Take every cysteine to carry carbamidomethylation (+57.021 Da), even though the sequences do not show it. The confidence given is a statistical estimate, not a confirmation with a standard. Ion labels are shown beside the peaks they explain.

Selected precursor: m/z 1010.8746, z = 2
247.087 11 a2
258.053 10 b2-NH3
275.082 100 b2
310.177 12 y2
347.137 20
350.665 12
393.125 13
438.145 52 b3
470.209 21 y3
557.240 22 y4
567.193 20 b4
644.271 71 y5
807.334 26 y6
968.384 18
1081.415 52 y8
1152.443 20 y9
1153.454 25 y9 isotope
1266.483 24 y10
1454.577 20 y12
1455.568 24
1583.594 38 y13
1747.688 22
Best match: NCYESTNANCYSSCYK
Match probability: 99%
Modified residues: only the fixed ones | Molecular formula: C81H117N23O32S3 | Theoretical neutral mass: 2019.7397 Da | Precursor error: -2.5 ppm | Backbone bonds with an ion: 11 of 15 | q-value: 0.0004 | Protein: Uncharacterized protein (THAPSDRAFT_268958, B8C3T7)

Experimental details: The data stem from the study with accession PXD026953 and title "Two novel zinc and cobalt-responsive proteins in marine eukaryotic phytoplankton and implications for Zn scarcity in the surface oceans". The sample: organism: Thalassiosira pseudonana; strain: CCMP1335; material: whole cells; treatment: cobalt added (no zinc); time: log phase; medium: EDTA-buffered trace metal seawater medium. The proteins had been digested by trypsin. Measured on Q Exactive.